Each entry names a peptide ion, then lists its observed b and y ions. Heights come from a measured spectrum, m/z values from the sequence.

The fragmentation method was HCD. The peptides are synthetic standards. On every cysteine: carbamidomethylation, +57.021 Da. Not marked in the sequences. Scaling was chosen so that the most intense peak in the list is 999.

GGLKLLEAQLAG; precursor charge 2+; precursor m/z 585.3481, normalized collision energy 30
147.076; 260 [y2]
228.134; 20 [b3]
260.160; 140 [y3]
356.229; 140 [b4]
388.219; 20 [y4]
391.742; 360 [b8++]
455.771; 340 [b9++]
469.313; 100 [b5]
512.313; 110 [b10++]
582.397; 230 [b6]
711.440; 420 [b7]
782.477; 290 [b8]
910.536; 999 [b9]
1023.620; 100 [b10]

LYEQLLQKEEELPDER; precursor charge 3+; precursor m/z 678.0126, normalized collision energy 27
175.119; 70 [y1]
258.624; 180 [y4++]
277.155; 350 [b2]
304.162; 509 [y2]
315.166; 30 [y5++]
406.197; 90 [b3]
419.188; 50 [y3]
508.792; 30 [b8++]
516.241; 889 [y4]
534.256; 100 [b4]
572.778; 150 [y9++]
629.325; 290 [y5]
636.807; 100 [y10++]
637.835; 120 [b10++]
647.340; 140 [b5]
693.349; 300 [y11++]
702.356; 130 [b11++]
749.891; 240 [y12++]
758.368; 250 [y6]
758.898; 20 [b12++]
760.424; 100 [b6]
813.920; 240 [y13++]
878.442; 999 [y14++]
887.411; 200 [y7]
888.483; 60 [b7]
959.973; 360 [y15++]
1016.453; 110 [y8]
1016.578; 20 [b8]
1144.548; 50 [y9]
1145.620; 10 [b9]
1272.607; 30 [y10]
1274.663; 50 [b10]
1385.691; 20 [y11]
1403.705; 110 [b11]
1516.789; 20 [b12]

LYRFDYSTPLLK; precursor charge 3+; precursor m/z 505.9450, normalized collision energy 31
147.113; 230 [y1]
187.144; 40 [y3++]
235.670; 320 [y4++]
260.197; 390 [y2]
277.155; 40 [b2]
286.194; 60 [y5++]
348.179; 150 [b5++]
373.281; 110 [y3]
429.711; 30 [b6++]
433.256; 70 [b3]
470.334; 999 [y4]
571.381; 280 [y5]
580.324; 80 [b4]
620.340; 270 [y10++]
658.413; 430 [y6]
695.351; 739 [b5]
701.872; 979 [y11++]
821.477; 90 [y7]
858.414; 240 [b6]
945.446; 140 [b7]
1046.494; 80 [b8]
1143.547; 70 [b9]
1256.631; 50 [b10]

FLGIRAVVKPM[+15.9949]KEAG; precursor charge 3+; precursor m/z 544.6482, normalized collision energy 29
147.076; 125 [y2]
261.160; 214 [b2]
318.181; 36 [b3]
324.655; 375 [y6++]
379.240; 36 [b7++]
388.702; 89 [y7++]
404.214; 71 [y4]
438.236; 36 [y8++]
492.821; 18 [b9++]
541.348; 54 [b10++]
551.249; 36 [y5]
648.302; 571 [y6]
657.882; 36 [y12++]
658.404; 36 [b6]
678.913; 89 [b12++]
686.392; 999 [y13++]
742.935; 285 [y14++]
743.434; 321 [b13++]
757.472; 161 [b7]
776.397; 54 [y7]
856.540; 375 [b8]
875.466; 36 [y8]
984.635; 143 [b9]

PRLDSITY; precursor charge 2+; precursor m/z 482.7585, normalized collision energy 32
182.081; 999 [y1]
241.640; 20 [b4++]
254.161; 70 [b2]
283.129; 719 [y2]
285.156; 40 [b5++]
392.222; 130 [b7++]
482.272; 350 [b4]
569.304; 929 [b5]
682.388; 849 [b6]
783.436; 270 [b7]

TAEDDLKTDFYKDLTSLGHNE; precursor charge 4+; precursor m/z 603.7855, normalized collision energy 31
148.060; 40 [y1]
173.092; 859 [b2]
262.103; 170 [y2]
285.138; 20 [y5++]
302.135; 70 [b3]
399.162; 100 [y3]
456.184; 270 [y4]
532.189; 60 [b5]
557.280; 100 [y10++]
569.268; 160 [y5]
589.956; 30 [y15+++]
627.651; 120 [y16+++]
638.812; 60 [y11++]
656.300; 350 [y6]
665.993; 90 [y17+++]
704.336; 310 [y18+++]
712.346; 170 [y12++]
747.350; 999 [y19+++]
757.348; 290 [y7]
769.860; 90 [y13++]
771.029; 500 [y20+++]
771.852; 40 [b13++]
820.384; 240 [y14++]
828.394; 30 [b14++]
870.432; 110 [y8]
884.431; 120 [y15++]
985.458; 190 [y9]
998.487; 60 [y17++]
1113.553; 50 [y10]

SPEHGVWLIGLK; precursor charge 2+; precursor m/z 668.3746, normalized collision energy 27
147.113; 280 [y1]
185.092; 160 [b2]
260.197; 80 [y2]
314.135; 140 [b3]
317.218; 480 [y3]
430.302; 170 [y4]
451.194; 300 [b4]
508.215; 80 [b5]
511.811; 999 [y9++]
538.780; 70 [b10++]
543.386; 130 [y5]
576.332; 470 [y10++]
607.283; 170 [b6]
624.859; 549 [y11++]
729.466; 270 [y6]
793.363; 110 [b7]
828.534; 110 [y7]
885.556; 959 [y8]
906.447; 280 [b8]
1019.531; 270 [b9]
1022.615; 430 [y9]
1076.552; 280 [b10]
1151.657; 180 [y10]
1189.636; 150 [b11]

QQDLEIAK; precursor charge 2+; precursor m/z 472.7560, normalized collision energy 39
147.113; 819 [y1]
218.150; 999 [y2]
257.124; 30 [b2]
331.234; 400 [y3]
460.277; 270 [y4]
573.361; 140 [y5]
688.388; 210 [y6]
816.446; 10 [y7]

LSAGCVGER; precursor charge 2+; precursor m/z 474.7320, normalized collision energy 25
175.119; 40 [y1]
201.123; 480 [b2]
272.160; 20 [b3]
304.162; 20 [y2]
310.645; 60 [y5++]
329.182; 30 [b4]
339.155; 30 [y6++]
361.183; 230 [y3]
374.674; 200 [y7++]
418.190; 150 [y8++]
460.251; 170 [y4]
489.213; 20 [b5]
588.281; 20 [b6]
620.282; 130 [y5]
677.304; 529 [y6]
748.341; 999 [y7]
835.373; 629 [y8]

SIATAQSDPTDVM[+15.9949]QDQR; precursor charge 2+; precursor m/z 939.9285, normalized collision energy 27
201.123; 110 [b2]
272.160; 70 [b3]
303.178; 140 [y2]
373.208; 110 [b4]
444.245; 70 [b5]
546.263; 130 [y4]
693.298; 100 [y5]
718.310; 70 [y12++]
792.367; 110 [y6]
804.352; 70 [y14++]
839.870; 80 [y15++]
907.394; 60 [y7]
1105.494; 999 [y9]
1220.521; 280 [y10]
1307.553; 440 [y11]
1435.612; 190 [y12]
1506.649; 120 [y13]

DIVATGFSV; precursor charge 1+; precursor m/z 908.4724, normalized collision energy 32
205.118; 230 [y2]
229.118; 829 [b2]
328.187; 999 [b3]
352.187; 100 [y3]
399.224; 380 [b4]
500.271; 80 [b5]
510.256; 180 [y5]
557.293; 120 [b6]
581.293; 70 [y6]
704.361; 90 [b7]